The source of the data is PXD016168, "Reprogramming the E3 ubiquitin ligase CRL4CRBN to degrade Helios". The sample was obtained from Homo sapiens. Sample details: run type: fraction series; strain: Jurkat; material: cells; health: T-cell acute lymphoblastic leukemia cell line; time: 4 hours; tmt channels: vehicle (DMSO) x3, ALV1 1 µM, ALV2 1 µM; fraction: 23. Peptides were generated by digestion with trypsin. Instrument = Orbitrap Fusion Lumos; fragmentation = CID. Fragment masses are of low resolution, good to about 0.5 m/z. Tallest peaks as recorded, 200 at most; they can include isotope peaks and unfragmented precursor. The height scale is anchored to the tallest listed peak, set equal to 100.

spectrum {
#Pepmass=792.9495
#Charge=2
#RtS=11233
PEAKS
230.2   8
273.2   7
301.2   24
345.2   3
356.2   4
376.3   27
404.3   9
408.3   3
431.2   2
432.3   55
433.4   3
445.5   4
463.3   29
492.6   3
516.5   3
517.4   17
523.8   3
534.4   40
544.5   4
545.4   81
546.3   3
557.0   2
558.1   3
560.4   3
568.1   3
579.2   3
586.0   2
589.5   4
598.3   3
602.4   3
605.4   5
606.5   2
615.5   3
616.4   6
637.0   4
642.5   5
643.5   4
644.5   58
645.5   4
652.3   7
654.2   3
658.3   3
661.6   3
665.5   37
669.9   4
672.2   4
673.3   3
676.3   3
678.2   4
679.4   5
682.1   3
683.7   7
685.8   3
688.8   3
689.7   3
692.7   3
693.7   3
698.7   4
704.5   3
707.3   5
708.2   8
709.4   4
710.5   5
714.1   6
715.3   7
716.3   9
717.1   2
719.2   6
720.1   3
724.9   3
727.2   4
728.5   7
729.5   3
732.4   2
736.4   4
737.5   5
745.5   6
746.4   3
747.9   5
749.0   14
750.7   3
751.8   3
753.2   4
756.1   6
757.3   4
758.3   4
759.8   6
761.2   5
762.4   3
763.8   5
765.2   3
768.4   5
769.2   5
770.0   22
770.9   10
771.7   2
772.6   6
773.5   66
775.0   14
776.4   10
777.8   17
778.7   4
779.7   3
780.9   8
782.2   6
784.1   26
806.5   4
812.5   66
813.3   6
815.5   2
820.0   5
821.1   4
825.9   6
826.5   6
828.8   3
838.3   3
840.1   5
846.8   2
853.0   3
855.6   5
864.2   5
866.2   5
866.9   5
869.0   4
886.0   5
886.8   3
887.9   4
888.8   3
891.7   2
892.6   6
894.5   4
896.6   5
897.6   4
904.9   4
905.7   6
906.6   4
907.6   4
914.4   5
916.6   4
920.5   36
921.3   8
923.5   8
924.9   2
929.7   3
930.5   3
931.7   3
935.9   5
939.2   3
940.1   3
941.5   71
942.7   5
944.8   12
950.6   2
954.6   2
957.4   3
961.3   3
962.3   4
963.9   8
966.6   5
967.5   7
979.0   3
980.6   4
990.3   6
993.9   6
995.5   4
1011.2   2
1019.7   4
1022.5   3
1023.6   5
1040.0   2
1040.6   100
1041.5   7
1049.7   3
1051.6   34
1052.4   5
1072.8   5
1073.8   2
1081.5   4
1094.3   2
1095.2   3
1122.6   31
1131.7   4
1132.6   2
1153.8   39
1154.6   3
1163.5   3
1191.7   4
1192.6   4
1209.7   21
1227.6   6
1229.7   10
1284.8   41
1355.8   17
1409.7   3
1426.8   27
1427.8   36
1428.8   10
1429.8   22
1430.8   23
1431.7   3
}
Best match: [TMT6plex]-AMIVEFMASK[TMT6plex] (prob. 99%)
Error: +1.5 ppm
Matched intensity: 52%
Backbone bonds with an ion: 9 of 9
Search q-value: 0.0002
Protein match: DNA-binding protein SMUBP-2 (IGHMBP2, P38935)
Residues: 731-740
Observed mass: 1583.884 Da
Order taken from the database: none
Peak annotations: y7 1040.6; b3 545.4; y6 941.5; y5 812.5; b5 773.5; b4 644.5; b2 432.3; y9 1284.8; y3 534.4; y8 1153.8; y4 665.5; b6 920.5; b7 1051.6; b8 1122.6; y2 463.3; y1 376.3; parent-H2O^2+ 784.1; b1 301.2; b9 1209.7; a3 or y3-NH3 517.4; a2 404.3; b6 M+1 921.3; a1 273.2; y7 M+1 1041.5; y6 M+1 942.7; b7 M+1 1052.4; b4 M+1 645.5; b9-H2O 1191.7; y8 M+1 1154.6; b2 M+1 433.4; b3 M+1 546.3